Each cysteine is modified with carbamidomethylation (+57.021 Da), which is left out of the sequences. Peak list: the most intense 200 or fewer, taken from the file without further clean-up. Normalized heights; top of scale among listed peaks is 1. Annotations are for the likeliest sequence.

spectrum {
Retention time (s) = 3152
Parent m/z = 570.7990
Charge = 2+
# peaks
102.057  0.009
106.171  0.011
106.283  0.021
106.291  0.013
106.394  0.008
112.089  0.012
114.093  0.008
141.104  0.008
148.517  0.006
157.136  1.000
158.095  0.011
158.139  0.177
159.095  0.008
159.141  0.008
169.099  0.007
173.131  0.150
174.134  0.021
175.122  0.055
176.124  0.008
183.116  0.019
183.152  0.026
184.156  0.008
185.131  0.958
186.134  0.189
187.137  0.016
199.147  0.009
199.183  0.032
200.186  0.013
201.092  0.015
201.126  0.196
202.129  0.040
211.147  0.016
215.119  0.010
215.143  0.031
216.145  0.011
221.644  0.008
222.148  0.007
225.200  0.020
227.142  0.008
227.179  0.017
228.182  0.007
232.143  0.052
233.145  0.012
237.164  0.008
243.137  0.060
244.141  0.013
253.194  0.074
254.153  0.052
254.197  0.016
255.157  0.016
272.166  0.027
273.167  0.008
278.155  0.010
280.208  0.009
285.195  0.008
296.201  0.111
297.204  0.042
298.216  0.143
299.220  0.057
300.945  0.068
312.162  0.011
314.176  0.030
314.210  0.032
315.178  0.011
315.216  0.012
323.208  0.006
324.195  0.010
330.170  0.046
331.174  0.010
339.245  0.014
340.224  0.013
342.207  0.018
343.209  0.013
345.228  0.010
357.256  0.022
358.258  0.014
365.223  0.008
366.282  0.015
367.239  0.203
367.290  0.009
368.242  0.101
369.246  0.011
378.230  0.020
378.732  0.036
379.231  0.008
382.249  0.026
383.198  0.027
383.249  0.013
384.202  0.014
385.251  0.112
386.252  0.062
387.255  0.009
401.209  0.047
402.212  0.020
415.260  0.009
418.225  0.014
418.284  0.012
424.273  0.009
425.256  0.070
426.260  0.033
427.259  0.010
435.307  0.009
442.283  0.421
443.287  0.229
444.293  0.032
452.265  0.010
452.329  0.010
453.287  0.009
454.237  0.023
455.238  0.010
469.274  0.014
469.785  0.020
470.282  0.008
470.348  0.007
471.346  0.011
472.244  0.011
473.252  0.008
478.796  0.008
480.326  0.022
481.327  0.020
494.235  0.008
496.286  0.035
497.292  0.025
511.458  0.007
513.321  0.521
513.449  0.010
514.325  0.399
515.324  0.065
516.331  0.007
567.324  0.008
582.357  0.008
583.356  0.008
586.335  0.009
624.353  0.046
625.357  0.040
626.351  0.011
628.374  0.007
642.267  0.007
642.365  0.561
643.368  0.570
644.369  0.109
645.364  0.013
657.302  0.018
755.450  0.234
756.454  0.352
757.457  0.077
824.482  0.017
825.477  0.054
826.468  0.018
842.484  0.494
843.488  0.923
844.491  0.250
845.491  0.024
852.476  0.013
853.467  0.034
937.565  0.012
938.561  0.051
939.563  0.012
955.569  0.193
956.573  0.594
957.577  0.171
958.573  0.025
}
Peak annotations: y2 +MK = 278.155, y4 +SE = 494.235, y5 +Y = 657.302, b2 +LA = 185.131, b3 +L = 298.216, a2 = 157.136, a2 iso1 = 158.139, a2 iso2 = 159.141, b2 iso1 = 186.134, b2 iso2 = 187.137, b3 iso1 = 299.220
Potential peptides:
* LALWYSEMK [75%]
Neutral mass: 1139.583 Da

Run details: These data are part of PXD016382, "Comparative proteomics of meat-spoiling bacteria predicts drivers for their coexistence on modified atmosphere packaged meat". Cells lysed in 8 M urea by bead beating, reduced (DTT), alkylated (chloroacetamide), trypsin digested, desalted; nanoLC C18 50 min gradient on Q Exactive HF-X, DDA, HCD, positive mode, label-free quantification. Conditions of this sample: material: bacterial cells; medium: meat simulation medium; time: exponential growth phase. Peptides were produced with trypsin as the protease. Spectra were recorded on Q Exactive HF-X using HCD fragmentation.